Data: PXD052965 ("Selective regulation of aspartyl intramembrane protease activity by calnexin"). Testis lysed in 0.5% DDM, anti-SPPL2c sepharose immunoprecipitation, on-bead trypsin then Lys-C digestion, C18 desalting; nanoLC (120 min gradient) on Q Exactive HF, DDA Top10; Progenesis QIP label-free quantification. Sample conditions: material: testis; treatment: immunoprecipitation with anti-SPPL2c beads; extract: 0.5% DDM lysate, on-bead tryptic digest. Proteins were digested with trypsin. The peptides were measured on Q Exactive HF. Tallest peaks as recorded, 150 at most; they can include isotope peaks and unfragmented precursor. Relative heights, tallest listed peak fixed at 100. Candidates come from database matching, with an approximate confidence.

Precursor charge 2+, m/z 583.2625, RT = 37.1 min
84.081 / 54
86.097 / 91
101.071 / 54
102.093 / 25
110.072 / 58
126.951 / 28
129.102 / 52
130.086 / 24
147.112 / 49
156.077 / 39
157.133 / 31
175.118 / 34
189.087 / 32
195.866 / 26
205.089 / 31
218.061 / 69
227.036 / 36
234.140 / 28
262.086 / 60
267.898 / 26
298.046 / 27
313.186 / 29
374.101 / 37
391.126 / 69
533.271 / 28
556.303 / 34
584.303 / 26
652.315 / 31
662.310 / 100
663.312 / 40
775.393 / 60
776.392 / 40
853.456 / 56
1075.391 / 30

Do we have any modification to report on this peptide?
Yes, the peptide carries oxidation on M1.

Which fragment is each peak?
  175.118 y1
  533.271 y4
  662.310 y5
  775.393 y6
  262.086 b2
  391.126 b3
  374.101 b3-NH3
  86.097 immonium L/I
  101.071 immonium Q
  663.312 y5 13C
  776.392 y6 13C

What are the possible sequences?
M(+15.99)NELETEQR - confident